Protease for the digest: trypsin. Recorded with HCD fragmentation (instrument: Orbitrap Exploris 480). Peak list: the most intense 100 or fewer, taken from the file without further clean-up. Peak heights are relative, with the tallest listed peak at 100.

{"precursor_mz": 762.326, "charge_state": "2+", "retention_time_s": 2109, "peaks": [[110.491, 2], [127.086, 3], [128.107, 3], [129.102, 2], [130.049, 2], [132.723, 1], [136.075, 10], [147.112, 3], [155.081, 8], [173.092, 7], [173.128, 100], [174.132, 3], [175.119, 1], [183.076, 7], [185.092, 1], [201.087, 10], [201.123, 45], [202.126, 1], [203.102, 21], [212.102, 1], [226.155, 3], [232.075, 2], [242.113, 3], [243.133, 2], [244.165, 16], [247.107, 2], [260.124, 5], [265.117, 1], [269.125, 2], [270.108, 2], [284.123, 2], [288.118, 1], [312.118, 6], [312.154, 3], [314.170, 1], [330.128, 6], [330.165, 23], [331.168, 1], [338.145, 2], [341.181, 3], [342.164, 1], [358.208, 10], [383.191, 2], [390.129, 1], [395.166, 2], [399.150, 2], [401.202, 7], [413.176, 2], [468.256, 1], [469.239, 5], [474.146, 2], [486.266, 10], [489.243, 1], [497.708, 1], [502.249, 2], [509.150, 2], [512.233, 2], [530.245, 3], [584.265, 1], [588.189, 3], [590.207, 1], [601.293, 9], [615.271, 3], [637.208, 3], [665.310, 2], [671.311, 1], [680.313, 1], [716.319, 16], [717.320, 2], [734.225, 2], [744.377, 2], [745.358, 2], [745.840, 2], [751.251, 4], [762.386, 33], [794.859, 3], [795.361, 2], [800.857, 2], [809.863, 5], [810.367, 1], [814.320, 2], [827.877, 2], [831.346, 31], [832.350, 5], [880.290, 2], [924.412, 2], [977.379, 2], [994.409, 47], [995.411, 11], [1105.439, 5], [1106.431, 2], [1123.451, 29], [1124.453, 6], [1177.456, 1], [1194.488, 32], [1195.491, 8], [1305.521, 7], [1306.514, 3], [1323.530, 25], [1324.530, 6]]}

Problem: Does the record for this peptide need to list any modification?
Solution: The answer is no.

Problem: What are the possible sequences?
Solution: {"SIEAEYDDDQNPK": 0.99}

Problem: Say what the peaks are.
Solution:
y1-H2O+	129.102
imm Y	136.075
y1+	147.112
internal EA-CO	173.092
a2+	173.128
a2+ isotope	174.132
internal EA-H2O	183.076
internal EA	201.087
b2+	201.123
b2+ isotope	202.126
internal NP	212.102
y2-H2O+	226.155
internal IE	243.133
y2+	244.165
internal EAE-H2O	312.118
b3-H2O+	312.154
internal IEA	314.170
internal EAE	330.128
b3+	330.165
b3+ isotope	331.168
y3-NH3+	341.181
y3+	358.208
b4-H2O+	383.191
b4+	401.202
y4-H2O+	468.256
y4-NH3+	469.239
internal DDDQ	474.146
y4+	486.266
y8++	497.708
a5+	502.249
internal YDDD	509.150
b5-H2O+	512.233
b5+	530.245
y5-NH3+	584.265
y5+	601.293
y6+	716.319
y6+ isotope	717.320
y7-NH3+	814.320
y7+	831.346
y7+ isotope	832.350
y8-NH3+	977.379
y8+	994.409
y8+ isotope	995.411
y9-H2O+	1105.439
y9+	1123.451
y9+ isotope	1124.453
y10-NH3+	1177.456
y10+	1194.488
y10+ isotope	1195.491
y11-H2O+	1305.521
y11-H2O+ isotope	1306.514
y11+	1323.530
y11+ isotope	1324.530

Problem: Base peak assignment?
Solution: Peak at m/z 173.128, assigned a2+: the first 2 residues (SI), charge 1+, minus CO.